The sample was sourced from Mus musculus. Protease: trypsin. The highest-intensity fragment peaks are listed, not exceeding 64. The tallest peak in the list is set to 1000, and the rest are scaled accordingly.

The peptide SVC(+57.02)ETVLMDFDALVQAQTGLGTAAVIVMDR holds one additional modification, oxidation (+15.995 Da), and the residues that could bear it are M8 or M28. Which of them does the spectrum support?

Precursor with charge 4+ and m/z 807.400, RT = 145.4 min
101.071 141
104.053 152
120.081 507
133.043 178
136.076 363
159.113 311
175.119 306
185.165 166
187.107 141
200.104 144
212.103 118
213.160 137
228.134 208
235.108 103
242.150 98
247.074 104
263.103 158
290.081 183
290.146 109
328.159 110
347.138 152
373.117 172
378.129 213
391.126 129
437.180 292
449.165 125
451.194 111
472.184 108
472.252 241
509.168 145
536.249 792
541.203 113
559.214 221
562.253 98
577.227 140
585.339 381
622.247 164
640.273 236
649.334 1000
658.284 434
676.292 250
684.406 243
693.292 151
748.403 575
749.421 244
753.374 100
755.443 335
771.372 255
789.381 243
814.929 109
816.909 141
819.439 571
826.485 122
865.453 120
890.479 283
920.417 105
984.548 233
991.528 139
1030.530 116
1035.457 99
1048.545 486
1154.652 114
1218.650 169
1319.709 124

The site that agrees with y4 at 536.249, y5 at 649.334 and y6 at 748.403 is M28 and not M8. The location is M28: SVC(+57.02)ETVLMDFDALVQAQTGLGTAAVIVM(+15.99)DR.

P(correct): 99%
What each peak is: 101.071: immonium Q | 104.053: immonium M | 120.081: immonium F | 133.043: immonium C(cam) | 159.113: a2 | 175.119: y1 | 185.165: VL-CO internal | 187.107: b2 | 200.104: QA internal | 213.160: VL internal | 228.134: VQ internal | 235.108: DF-CO internal | 242.150: AAV internal | 247.074: MD internal | 263.103: DF internal | 290.081: C(+57.02)E internal | 290.146: y2 | 328.159: QAQ internal | 347.138: b3 | 373.117: C(+57.02)ET-H2O internal | 378.129: DFD internal | 391.126: C(+57.02)ET internal | 437.180: y3 | 449.165: DFDA internal | 472.252: y4-CH4SO | 509.168: MDFD internal | 536.249: y4 | 559.214: b5-H2O | 577.227: b5 | 585.339: y5-CH4SO | 649.334: y5 | 658.284: b6-H2O | 676.292: b6 | 684.406: y6-CH4SO | 748.403: y6 | 755.443: y7-CH4SO | 771.372: b7-H2O | 789.381: b7 | 814.929: y16-H2O++ | 819.439: y7 | 890.479: y8 | 920.417: b8 | 984.548: y10-CH4SO | 991.528: y9 | 1030.530: y10-H2O | 1035.457: b9 | 1048.545: y10 | 1154.652: y12-CH4SO | 1218.650: y12 | 1319.709: y13